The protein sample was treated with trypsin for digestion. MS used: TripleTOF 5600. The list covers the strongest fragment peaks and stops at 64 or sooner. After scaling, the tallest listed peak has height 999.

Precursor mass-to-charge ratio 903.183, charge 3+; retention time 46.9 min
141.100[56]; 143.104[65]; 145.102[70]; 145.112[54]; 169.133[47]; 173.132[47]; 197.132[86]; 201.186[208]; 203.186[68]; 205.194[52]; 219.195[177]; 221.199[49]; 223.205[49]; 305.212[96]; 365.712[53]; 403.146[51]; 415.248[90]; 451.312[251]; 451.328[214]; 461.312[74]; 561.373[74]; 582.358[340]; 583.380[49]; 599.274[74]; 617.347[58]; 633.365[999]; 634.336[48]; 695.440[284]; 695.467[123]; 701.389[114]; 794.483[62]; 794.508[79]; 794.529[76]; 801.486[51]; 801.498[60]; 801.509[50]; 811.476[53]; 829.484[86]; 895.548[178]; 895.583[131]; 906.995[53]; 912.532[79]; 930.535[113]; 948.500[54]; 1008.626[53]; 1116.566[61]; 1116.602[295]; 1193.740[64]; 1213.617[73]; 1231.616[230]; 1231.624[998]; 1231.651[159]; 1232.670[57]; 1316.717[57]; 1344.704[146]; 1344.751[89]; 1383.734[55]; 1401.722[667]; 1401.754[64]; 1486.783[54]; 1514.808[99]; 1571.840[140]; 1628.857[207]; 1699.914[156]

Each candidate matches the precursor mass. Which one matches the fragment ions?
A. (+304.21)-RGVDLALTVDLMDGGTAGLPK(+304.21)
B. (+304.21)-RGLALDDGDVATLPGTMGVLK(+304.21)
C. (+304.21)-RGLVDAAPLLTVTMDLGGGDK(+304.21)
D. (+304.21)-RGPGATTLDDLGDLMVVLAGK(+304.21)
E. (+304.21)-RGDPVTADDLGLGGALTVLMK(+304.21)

Answer E: (+304.21)-RGDPVTADDLGLGGALTVLMK(+304.21). Per candidate, the matched b and y ions number 2 for A, 3 for B, 2 for C, 4 for D and 22 for E.

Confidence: high
Fragment matches: b3 at 633.37, b9 at 1231.62, b11 at 1401.72, y2 at 582.36, b8 at 1116.60, y3 at 695.44, y1 at 451.31, b14 at 1628.86, y5 at 895.55, b15 at 1699.91, b10 at 1344.70, b13 at 1571.84, b6 at 930.54, b12 at 1514.81, whole tag at 305.21, b5^2 at 415.25, b5 at 829.48, b6-18 at 912.53, y4 at 794.51, b1 at 461.31, b9-18 at 1213.62, y9 at 1193.74, a10 at 1316.72, b11-18 at 1383.73, b17-18^2 at 948.50, b16^2 at 907.00, y6 at 1008.63, b4^2 at 365.71, b5-18 at 811.48, a5 at 801.49, internal TADD at 403.15